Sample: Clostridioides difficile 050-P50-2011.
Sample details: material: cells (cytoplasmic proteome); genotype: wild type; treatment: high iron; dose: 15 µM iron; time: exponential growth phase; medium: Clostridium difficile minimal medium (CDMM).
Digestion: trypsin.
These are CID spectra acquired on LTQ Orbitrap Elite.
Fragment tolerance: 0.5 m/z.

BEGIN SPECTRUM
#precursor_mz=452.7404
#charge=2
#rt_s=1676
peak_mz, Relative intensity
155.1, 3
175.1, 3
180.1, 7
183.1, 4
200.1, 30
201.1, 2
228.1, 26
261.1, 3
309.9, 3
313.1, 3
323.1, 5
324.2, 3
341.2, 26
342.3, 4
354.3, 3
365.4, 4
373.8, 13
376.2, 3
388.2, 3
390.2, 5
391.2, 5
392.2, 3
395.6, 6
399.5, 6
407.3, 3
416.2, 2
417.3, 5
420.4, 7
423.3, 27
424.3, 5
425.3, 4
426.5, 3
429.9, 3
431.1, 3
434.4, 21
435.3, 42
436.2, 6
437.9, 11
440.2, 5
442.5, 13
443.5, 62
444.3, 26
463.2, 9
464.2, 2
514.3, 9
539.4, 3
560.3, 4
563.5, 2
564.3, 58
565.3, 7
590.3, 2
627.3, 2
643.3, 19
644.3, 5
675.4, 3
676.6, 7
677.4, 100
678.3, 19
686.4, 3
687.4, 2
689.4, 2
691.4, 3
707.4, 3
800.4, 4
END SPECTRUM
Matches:
#1 NLLTSNDK - 0.99
PTMs: none; Molecular formula: C37H65N11O15; Theoretical neutral mass: 903.4662 Da; Residues the ladder does not order: N1-L2, D7-K8
Matched peaks: 200.1 is a(2), 228.1 is b(2), 323.1 is b(3)-H2O, 341.2 is b(3), 376.2 is y(3), 443.5 is precursor-H2O++, 463.2 is y(4), 464.2 is y(4) isotope, 564.3 is y(5), 565.3 is y(5) isotope, 643.3 is b(6), 644.3 is b(6) isotope, 677.4 is y(6), 678.3 is y(6) isotope